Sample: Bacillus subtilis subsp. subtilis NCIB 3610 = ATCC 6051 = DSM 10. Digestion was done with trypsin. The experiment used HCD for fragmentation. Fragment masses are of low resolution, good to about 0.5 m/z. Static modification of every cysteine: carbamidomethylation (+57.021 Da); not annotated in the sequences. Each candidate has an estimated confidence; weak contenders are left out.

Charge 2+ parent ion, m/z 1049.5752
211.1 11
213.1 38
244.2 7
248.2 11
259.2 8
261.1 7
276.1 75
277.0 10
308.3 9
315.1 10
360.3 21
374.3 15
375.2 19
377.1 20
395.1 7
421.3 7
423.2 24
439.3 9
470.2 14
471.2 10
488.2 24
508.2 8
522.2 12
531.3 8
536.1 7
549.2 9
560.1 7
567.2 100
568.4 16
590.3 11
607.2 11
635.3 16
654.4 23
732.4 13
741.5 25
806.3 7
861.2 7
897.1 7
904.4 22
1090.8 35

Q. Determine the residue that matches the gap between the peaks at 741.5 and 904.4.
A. A residue mass of 163.1, that of tyrosine (Y), matches the observed gap of 162.9.

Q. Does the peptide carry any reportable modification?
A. Nope.

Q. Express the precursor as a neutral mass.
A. It comes to 2097.136 Da, via (m/z − 1.00728) × 2.

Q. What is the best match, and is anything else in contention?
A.
1. IVFQFPLYWYSSPPLLK, probability 0.99

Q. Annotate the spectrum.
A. 213.1 [b2] | 360.3 [b3] | 470.2 [b4-H2O or y4] | 488.2 [b4] | 567.2 [y5] | 568.4 [y5 isotope] | 607.2 [a5] | 635.3 [b5] | 654.4 [y6] | 732.4 [b6] | 741.5 [y7] | 806.3 [y13++] | 904.4 [y8]

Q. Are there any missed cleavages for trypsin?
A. The peptide contains none.

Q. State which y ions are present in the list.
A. y5, y6, y7, y8 and y13.

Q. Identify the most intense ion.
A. The identity of the m/z 567.2 peak is y5: the last 5 residues (PPLLK), charge 1+.